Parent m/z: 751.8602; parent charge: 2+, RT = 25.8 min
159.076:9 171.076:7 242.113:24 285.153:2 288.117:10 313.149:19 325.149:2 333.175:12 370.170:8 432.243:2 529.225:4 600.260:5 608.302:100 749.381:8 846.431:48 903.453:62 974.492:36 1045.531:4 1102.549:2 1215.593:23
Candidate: TGEP(ox)GAAGPP(ox)GFVGEK
Confidence: 75%
Observed mass: 1501.706 Da
Interpreted peaks: 608.302: y13²⁺, 903.453: y9, 846.431: y8, 974.492: y10, 242.113: P(ox)GA internal, 1215.593: y13, 313.149: P(ox)GAA internal, 333.175: y3, 288.117: b3, 159.076: b2, 370.170: P(ox)GAAG internal, 749.381: y7, 171.076: P(ox)G internal, 600.260: b7, 529.225: b6, 1045.531: y11, 1102.549: y12, 432.243: y4, 325.149: GPP(ox)G internal

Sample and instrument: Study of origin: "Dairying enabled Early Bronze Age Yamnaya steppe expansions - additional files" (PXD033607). For digestion, trypsin was used. Data were collected on Q Exactive HF.